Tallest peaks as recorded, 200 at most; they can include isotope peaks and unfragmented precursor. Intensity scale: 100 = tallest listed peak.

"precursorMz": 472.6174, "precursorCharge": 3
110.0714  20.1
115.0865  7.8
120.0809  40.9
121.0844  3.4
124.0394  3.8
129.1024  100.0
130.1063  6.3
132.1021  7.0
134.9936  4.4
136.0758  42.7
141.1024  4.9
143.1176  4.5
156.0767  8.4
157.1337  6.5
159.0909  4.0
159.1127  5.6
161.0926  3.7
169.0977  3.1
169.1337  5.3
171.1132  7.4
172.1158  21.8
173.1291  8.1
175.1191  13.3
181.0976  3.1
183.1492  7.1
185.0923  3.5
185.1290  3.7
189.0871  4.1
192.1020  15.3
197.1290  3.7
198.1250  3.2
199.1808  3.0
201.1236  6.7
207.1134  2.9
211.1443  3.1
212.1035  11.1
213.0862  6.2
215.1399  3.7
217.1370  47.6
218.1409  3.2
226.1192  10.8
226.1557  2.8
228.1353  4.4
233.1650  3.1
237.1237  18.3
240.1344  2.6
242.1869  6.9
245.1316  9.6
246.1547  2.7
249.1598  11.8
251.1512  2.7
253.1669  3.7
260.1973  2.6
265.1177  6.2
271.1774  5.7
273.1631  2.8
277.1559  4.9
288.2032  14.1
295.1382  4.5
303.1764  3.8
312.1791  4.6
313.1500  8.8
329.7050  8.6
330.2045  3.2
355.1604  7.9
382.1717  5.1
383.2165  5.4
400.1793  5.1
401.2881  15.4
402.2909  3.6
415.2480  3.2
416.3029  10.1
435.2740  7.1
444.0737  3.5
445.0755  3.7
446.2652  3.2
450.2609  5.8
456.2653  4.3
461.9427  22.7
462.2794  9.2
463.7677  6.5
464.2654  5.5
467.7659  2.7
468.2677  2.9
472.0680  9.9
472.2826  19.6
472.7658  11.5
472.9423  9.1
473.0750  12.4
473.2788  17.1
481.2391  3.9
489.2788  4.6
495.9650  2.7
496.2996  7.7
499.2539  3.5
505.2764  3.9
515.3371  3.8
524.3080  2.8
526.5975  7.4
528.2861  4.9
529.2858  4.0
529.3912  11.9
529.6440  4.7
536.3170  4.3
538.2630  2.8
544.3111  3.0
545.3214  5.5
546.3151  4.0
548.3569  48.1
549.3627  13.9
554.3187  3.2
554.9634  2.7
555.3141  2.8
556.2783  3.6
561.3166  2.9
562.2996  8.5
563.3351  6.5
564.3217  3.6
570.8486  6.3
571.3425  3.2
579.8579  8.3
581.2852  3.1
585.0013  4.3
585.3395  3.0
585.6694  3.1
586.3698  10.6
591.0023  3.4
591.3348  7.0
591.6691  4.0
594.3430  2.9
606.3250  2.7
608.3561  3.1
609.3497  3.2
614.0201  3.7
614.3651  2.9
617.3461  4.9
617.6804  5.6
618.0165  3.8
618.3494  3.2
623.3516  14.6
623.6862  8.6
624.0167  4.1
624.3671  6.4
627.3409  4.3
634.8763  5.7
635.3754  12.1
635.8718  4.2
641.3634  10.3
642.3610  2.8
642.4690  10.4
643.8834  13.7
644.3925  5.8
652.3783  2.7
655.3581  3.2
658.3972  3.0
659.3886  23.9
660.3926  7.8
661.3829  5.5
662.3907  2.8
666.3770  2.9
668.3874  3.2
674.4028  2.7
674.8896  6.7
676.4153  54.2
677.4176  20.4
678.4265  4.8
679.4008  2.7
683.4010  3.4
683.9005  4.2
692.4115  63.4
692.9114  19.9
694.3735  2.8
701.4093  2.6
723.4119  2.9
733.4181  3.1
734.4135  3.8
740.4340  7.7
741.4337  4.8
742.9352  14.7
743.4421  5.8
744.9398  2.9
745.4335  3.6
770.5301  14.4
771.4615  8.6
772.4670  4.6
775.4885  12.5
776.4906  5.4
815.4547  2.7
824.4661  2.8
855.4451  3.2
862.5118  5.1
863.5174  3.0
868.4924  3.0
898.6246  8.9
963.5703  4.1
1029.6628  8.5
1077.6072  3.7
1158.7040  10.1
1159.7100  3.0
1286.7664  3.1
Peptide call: LKPNTSVQFLRL (secure)
Molecular formula: C65H110N18O17
Error: +0.5 ppm
Matched intensity: 24%
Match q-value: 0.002
Organism: Homo sapiens
Order taken from the database: L1-K2
Peaks accounted for: 120.0809 is immonium F | 121.0844 is immonium F M+1 | 132.1021 is y1 | 242.1869 is b2 | 271.1774 is y2-NH3 | 288.2032 is y2 | 295.1382 is internal-PNT-H2O | 312.1791 is b6-H2O++ | 313.1500 is internal-PNT | 401.2881 is y3 | 402.2909 is y3 M+1 | 435.2740 is b4-H2O | 499.2539 is internal-PNTSV | 536.3170 is b5-H2O | 545.3214 is internal-QFLR | 548.3569 is y4 | 549.3627 is y4 M+1 | 623.3516 is b6-H2O | 641.3634 is b6 | 642.3610 is b6 M+1 | 659.3886 is y5-NH3 | 660.3926 is y5-NH3 M+1 | 676.4153 is y5 | 677.4176 is y5 M+1 | 678.4265 is y5 M+2 | 723.4119 is b7-NH3 | 740.4340 is b7 | 741.4337 is b7 M+1 | 775.4885 is y6 | 776.4906 is y6 M+1 | 862.5118 is y7 | 863.5174 is y7 M+1 | 868.4924 is b8 | 963.5703 is y8 | 1077.6072 is y9

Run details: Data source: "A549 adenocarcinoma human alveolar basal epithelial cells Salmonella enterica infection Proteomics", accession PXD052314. The study covers Escherichia coli and Homo sapiens. Sample details: strain: A549; material: cells. Digestion protocol: none (no protease). Mass spectrometer Orbitrap Exploris 480, fragmentation HCD.